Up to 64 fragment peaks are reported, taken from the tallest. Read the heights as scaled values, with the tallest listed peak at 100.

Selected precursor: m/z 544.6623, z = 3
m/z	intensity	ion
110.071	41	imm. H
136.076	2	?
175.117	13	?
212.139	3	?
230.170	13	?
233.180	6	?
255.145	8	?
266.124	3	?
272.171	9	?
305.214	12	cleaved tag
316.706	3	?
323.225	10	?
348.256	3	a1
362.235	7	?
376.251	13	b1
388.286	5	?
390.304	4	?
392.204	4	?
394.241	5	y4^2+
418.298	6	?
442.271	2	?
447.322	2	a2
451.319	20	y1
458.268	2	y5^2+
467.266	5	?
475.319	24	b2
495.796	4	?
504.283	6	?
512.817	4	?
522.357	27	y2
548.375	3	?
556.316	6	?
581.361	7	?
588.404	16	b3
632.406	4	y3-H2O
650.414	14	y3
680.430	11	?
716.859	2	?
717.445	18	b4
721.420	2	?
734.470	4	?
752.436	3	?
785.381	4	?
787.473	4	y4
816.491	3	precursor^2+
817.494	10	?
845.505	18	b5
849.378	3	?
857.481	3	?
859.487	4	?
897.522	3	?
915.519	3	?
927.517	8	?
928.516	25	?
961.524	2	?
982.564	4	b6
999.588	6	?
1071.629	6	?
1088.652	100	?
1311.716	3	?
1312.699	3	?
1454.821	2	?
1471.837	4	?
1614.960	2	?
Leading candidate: (tmtpro)-AVIEQHQAK(tmtpro)
Conf.: confident
Calculated mass: 1630.9652 Da; Mass error: -0.1 ppm; Intensity explained: 40%; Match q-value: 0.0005; Protein match: Nucleolar pre-ribosomal-associated protein 1 (Urb1, Q571H0); Residues: 1999-2007; Order taken from the database: none

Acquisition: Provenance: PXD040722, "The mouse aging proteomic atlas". Species sampled: Mus musculus. Sample details: strain: C57BL/6J; genotype: wild type; mixed in run: ages 6, 15, 24 and 30 months. Enzymatic digestion was performed using trypsin. Spectra from Orbitrap Fusion Lumos.